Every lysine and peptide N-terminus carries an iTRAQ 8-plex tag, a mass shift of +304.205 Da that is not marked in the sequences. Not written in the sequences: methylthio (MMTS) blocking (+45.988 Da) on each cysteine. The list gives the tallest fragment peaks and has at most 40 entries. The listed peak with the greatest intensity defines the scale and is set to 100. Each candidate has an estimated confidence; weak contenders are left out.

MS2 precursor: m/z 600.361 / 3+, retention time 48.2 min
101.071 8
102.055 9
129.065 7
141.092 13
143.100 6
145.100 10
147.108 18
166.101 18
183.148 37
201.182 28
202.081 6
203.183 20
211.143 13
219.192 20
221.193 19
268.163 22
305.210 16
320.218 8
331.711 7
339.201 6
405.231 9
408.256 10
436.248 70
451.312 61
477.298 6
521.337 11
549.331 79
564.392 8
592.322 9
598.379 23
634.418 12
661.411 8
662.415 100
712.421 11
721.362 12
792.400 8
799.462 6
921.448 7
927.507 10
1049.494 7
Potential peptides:
  MLLPIGASNFK [0.99]
PTMs: only the fixed ones
Formula: C69[13C]14H139N19[15N]2O20S
Monoisotopic mass: 1798.0636 Da
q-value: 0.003
Species: Trichinella pseudospiralis
Observed mass: 1798.061 Da
Peptide ends: one end was not made by the enzyme
Stretches of unproven order: P4-I5, G6-S8
Fragment matches: 101.071 is internal GA-28 | 129.065 is internal GA | 183.148 is internal LP-28 | 202.081 is internal SN | 211.143 is internal LP | 268.163 is internal PIG | 305.210 is intact tag | 339.201 is internal PIGA | 408.256 is a1 | 436.248 is b1 | 451.312 is y1 | 521.337 is a2 | 549.331 is b2 | 598.379 is y2 | 634.418 is a3 | 662.415 is b3 | 712.421 is y3 | 927.507 is y6

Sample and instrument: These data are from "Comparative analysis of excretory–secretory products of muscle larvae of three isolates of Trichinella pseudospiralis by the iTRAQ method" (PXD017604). The sample material stems from Trichinella pseudospiralis. Conditions of this sample: material: excretory-secretory products of muscle larvae; time: muscle larva stage; isolates mixed: USA, Australia, Russia (2 channels each). The peptides come from proteins digested with trypsin. Which instrument? Q Exactive.